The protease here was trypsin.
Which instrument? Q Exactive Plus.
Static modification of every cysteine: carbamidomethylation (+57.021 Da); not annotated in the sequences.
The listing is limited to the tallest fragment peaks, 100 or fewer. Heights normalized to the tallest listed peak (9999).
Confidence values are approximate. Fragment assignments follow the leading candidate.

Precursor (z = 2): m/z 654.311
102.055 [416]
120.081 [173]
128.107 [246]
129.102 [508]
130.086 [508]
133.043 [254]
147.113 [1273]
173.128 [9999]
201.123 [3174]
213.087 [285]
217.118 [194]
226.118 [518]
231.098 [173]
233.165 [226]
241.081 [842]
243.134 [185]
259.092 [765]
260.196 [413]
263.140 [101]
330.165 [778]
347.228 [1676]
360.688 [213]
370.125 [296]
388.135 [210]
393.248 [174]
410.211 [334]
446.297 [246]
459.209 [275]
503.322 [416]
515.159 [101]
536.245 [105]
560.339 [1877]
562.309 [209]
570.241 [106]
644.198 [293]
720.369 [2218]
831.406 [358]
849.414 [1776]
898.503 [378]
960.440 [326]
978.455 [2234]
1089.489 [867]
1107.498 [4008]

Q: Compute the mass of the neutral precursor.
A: That works out to 1306.607 Da: (m/z − 1.00728) × 2.

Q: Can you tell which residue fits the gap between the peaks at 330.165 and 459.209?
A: The spacing comes out at 129.044. That corresponds to glutamate (E), residue mass 129.043.

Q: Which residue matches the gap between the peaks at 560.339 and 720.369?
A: Difference 160.030, in line with cysteine (C) with carbamidomethylation (residue mass 160.031).

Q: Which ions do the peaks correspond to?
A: 147.113 [y(1) +K] | 260.196 [y(2) +I] | 347.228 [y(3) +S] | 446.297 [y(4) +V] | 503.322 [y(5) +G] | 560.339 [y(6) +G] | 720.369 [y(7) +C] | 360.688 [y(7) 2+] | 849.414 [y(8) +E] | 978.455 [y(9) +E] | 1107.498 [y(10) +E] | 201.123 [b(2) +SI] | 330.165 [b(3) +E] | 459.209 [b(4) +E] | 129.102 [y(1)-H2O] | 130.086 [y(1)-NH3] | 831.406 [y(8)-H2O] | 960.440 [y(9)-H2O] | 1089.489 [y(10)-H2O] | 570.241 [b(5)-H2O] | 173.128 [a(2)] | 231.098 [int(EE-CO)] | 241.081 [int(EE-H2O)] | 243.134 [int(IE)] | 259.092 [int(EE)] | 370.125 [int(EEE-H2O)] | 388.135 [int(EEE)] | 102.055 [immonium E] | 133.043 [immonium C(cam)]

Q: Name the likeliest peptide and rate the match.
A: SIEEECGGVSIK
Match confidence: 0.99

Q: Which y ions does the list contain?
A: y1, y2, y3, y4, y5, y6, y7, y8, y9 and y10.